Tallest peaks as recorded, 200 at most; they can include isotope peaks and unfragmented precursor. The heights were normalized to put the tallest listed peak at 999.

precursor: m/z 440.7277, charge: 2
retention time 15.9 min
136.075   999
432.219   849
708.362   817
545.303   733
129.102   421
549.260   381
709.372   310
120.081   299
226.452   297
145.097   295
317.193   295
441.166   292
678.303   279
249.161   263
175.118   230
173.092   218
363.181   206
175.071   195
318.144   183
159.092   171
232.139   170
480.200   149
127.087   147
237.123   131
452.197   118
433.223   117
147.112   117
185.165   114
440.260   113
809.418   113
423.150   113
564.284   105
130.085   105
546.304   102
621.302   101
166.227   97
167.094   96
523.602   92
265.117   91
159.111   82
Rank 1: ATYLDAAR
Conf.: 99%
Chemical formula: C38H61N11O13
Monoisotopic mass: 879.4450 Da
Explained intensity: 52%
Backbone bonds with an ion: 6 of 7
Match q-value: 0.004
Observed mass: 879.441 Da
Stretches of unproven order: none
Explained peaks:
m/z 136.075: Imm-Y
m/z 145.097: a2
m/z 173.092: b2
m/z 175.118: y1
m/z 237.123: internal TY-28
m/z 265.117: internal TY
m/z 317.193: y3
m/z 318.144: b3-18
m/z 432.219: y4
m/z 433.223: y4 iso1
m/z 545.303: y5
m/z 546.304: y5 iso1
m/z 708.362: y6
m/z 809.418: y7

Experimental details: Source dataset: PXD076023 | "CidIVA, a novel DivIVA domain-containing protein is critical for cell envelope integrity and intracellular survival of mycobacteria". The sample: organism: Mycobacterium smegmatis; material: cell lysate immunoprecipitate; treatment: anti-FLAG pull-down; time: 12 h growth. The peptides result from digestion with trypsin. Spectra were recorded on orbitrap using HCD fragmentation.